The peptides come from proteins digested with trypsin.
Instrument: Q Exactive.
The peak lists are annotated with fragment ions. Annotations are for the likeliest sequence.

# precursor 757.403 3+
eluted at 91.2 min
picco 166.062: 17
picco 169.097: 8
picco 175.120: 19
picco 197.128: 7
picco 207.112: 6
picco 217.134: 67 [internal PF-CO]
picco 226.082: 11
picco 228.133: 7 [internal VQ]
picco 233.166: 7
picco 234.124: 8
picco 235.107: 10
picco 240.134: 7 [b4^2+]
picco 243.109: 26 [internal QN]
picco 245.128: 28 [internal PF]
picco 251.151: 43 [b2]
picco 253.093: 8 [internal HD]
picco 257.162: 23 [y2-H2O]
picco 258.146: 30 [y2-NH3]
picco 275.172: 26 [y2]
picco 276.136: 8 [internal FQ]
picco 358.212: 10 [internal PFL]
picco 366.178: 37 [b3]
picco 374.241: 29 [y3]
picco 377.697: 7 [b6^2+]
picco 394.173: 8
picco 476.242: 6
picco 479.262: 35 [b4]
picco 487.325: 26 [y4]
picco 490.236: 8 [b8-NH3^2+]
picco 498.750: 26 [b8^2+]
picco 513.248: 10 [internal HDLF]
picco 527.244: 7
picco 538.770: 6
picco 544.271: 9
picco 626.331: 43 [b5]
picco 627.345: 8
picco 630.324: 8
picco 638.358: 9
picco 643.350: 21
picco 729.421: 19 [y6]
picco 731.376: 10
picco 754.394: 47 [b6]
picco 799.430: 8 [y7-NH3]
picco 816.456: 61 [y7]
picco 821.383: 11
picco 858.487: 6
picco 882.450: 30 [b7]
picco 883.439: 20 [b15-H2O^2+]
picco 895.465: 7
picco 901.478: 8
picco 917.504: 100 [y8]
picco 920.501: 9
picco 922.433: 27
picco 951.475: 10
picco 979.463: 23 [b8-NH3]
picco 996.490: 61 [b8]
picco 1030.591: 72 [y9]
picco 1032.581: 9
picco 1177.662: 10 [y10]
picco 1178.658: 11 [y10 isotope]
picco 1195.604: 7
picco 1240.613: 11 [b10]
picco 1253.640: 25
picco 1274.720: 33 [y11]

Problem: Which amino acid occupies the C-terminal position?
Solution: K, lysine.

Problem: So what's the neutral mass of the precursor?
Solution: Subtract 1.00728 from the m/z and multiply the result by 3: 2269.187 Da.

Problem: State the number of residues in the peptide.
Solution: 19 residues in total.

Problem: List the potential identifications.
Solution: IHDLFQQNPFLTSNQLVQK
Confidence in the match: confident, 99%

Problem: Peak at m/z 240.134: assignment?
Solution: The peak at m/z 240.134 is the ion b4^2+, which here means the first 4 residues (IHDL), charge 2+.